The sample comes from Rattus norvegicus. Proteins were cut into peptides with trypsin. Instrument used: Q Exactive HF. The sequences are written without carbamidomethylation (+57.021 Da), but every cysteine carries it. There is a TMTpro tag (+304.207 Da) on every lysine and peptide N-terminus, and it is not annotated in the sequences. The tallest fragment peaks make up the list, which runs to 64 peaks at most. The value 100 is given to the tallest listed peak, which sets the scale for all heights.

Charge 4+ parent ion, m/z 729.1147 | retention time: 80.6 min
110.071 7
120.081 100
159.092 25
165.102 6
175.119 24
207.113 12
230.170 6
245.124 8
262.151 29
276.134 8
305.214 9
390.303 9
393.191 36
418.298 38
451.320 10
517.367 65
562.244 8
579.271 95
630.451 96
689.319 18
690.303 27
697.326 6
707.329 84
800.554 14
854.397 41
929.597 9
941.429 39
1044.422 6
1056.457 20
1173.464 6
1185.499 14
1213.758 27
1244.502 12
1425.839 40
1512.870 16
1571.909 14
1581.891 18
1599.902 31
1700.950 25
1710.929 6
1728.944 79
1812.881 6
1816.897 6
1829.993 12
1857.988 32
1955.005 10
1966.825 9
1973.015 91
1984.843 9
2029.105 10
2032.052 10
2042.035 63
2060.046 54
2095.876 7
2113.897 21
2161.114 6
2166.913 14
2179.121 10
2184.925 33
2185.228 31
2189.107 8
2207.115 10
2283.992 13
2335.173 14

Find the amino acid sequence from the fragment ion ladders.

Precursor neutral mass is 2912.430 Da (m/z 729.1147, charge state 4+).

y series | from C-terminus | start H2O + H+ (19.018):
y1 175.119: +156.101 = R
y2 262.151: +87.032 = S
y3 393.191: +131.040 = M
y4 579.271: +186.080 = W
y5 707.329: +128.058 = Q
y6 854.397: +147.068 = F
y7 941.429: +87.032 = S
y8 1056.457: +115.028 = D
y9 1185.499: +129.042 = E
y? 1984.843: +799.344 = an open gap
y? 2113.897: +129.054 = E
y? 2184.925: +71.028 = A
y? 2283.992: +99.067 = V
Beyond the last y ion, up to the whole peptide (MH+): 629.44 = an open gap

b ladder, starting at 1.007 for a proton, read from the N-terminus:
b1 418.298: +417.291 = L/I with the terminal +304.21
b2 517.367: +99.069 = V
b3 630.451: +113.084 = L/I
b5 800.554: +170.103 = a gap that fits A + V, or G + L/I (order open)
b6 929.597: +129.043 = E
b8 1213.758: +284.161 = a gap that fits Q + R (order open)
b10 1425.839: +212.081 = a gap that fits D + P (order open)
b11 1512.870: +87.031 = S
b12 1599.902: +87.032 = S
b13 1728.944: +129.042 = E
b14 1857.988: +129.044 = E
b15 1973.015: +115.027 = D
b16 2060.046: +87.031 = S
b17 2207.115: +147.069 = F
b18 2335.173: +128.058 = Q

So far the sequence reads LVLVAE[284.161 Da][212.081 Da]SSEEDSFQWMSR, with masses in place of the unread parts. Leu and Ile weigh the same, so both are written L.

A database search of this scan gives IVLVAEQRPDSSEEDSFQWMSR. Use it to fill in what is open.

The gap of 284.161 is QR, calculated 284.160.
The gap of 212.081 is PD, calculated 212.080.
The peptide's calculated mass is 2912.430 Da.

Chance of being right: 0.99
Fragment assignments: 120.081: F immonium; 159.092: W immonium; 175.119: y1; 245.124: y2-NH3; 262.151: y2; 276.134: int(FQ); 305.214: tag ion; 390.303: a1; 393.191: y3; 418.298: b1; 517.367: b2; 562.244: y4-NH3; 579.271: y4; 630.451: b3; 689.319: y5-H2O; 690.303: y5-NH3; 707.329: y5; 800.554: b5; 854.397: y6; 929.597: b6; 941.429: y7; 1056.457: y8; 1185.499: y9; 1213.758: b8; 1425.839: b10; 1512.870: b11; 1571.909: a12; 1581.891: b12-H2O; 1599.902: b12; 1700.950: a13; 1710.929: b13-H2O; 1728.944: b13; 1829.993: a14; 1857.988: b14; 1955.005: b15-H2O; 1966.825: y16-H2O; 1973.015: b15; 1984.843: y16; 2032.052: a16; 2042.035: b16-H2O; 2060.046: b16; 2095.876: y17-H2O; 2113.897: y17; 2166.913: y18-H2O; 2179.121: a17; 2184.925: y18; 2189.107: b17-H2O; 2207.115: b17; 2283.992: y19; 2335.173: b18